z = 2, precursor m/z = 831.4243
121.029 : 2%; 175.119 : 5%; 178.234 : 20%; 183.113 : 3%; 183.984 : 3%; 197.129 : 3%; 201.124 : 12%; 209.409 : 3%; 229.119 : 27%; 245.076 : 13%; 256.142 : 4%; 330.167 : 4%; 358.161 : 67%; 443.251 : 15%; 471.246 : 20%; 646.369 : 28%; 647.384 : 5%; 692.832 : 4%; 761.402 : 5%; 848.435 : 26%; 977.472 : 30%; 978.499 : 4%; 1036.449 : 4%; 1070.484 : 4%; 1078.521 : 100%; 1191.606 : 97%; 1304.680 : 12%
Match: LDEIITESDGIMVAR
Chance of being right: 99%
Also possible: nothing close
Modified residues: none | Theoretical neutral mass: 1660.8342 Da | Intensity explained: 89%
Fragment ions:
121.029 : 2% [?]; 175.119 : 5% [y1]; 178.234 : 20% [?]; 183.113 : 3% [?]; 183.984 : 3% [?]; 197.129 : 3% [?]; 201.124 : 12% [a2]; 209.409 : 3% [?]; 229.119 : 27% [b2]; 245.076 : 13% [internal DE]; 256.142 : 4% [?]; 330.167 : 4% [a3]; 358.161 : 67% [b3]; 443.251 : 15% [a4]; 471.246 : 20% [b4]; 646.369 : 28% [y6]; 647.384 : 5% [?]; 692.832 : 4% [?]; 761.402 : 5% [y7]; 848.435 : 26% [y8]; 977.472 : 30% [y9]; 978.499 : 4% [?]; 1036.449 : 4% [?]; 1070.484 : 4% [?]; 1078.521 : 100% [y10]; 1191.606 : 97% [y11]; 1304.680 : 12% [y12]

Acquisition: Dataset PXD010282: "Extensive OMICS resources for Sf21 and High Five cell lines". The study covers Spodoptera frugiperda and Trichoplusia ni. The sample: strain: High Five; material: cells; extract: tryptic peptides, high pH reversed-phase prefractionated; method: MaxQuant Andromeda peak list, HCD FTMS. Enzyme: trypsin. Peaks come from MaxQuant's processed lists, in which most multiply charged fragments are given as 1+.